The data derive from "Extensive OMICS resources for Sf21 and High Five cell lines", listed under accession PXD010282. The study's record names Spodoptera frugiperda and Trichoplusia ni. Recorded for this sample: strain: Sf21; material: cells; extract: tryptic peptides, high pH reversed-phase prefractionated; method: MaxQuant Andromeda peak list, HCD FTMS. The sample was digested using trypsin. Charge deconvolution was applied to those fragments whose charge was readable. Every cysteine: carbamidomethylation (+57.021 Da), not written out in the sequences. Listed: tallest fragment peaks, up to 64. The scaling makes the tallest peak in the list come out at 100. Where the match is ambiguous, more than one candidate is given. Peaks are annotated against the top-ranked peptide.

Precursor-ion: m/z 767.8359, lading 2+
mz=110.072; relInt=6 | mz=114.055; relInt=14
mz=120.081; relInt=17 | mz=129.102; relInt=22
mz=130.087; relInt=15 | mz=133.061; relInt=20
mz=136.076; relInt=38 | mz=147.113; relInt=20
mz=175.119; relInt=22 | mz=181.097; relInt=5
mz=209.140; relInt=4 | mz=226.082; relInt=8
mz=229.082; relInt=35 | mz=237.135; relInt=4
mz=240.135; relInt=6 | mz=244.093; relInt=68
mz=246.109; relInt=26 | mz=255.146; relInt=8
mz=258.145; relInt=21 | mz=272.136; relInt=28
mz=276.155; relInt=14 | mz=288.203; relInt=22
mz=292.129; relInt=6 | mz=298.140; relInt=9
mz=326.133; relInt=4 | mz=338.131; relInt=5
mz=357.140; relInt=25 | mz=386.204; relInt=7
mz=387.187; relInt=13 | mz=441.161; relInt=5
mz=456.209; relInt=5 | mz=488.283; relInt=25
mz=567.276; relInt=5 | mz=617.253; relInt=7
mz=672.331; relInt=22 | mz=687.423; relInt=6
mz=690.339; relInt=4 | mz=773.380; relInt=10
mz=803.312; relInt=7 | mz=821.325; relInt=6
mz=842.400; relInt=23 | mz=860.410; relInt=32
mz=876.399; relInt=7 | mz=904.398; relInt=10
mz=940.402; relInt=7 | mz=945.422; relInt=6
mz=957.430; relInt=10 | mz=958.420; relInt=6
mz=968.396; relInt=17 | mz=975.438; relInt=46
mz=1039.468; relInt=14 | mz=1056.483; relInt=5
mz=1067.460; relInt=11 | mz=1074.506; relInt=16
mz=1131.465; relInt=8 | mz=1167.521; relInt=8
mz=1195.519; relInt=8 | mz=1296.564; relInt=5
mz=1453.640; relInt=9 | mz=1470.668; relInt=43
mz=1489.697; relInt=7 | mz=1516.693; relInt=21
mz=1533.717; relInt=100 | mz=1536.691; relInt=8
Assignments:
  147.113 y1
  276.155 y2
  567.276 y4
  272.136 b2
  821.325 b7
  968.396 b8
  1131.465 b9
  129.102 y1-H2O
  130.087 y1-NH3
  258.145 y2-H2O
  386.204 y3-H2O
  387.187 y3-NH3
  803.312 b7-H2O
  904.398 b8-CH4SO
  1067.460 b9-CH4SO
  1195.519 b10-CH4SO
  940.402 a8
  120.081 imm(F)
  136.076 imm(Y)
Best hit: RDPM[Oxidation]SMSFYQEK (55%); else RDPMSM[Oxidation]SFYQEK (45%)
Observed mass: 1533.657 Da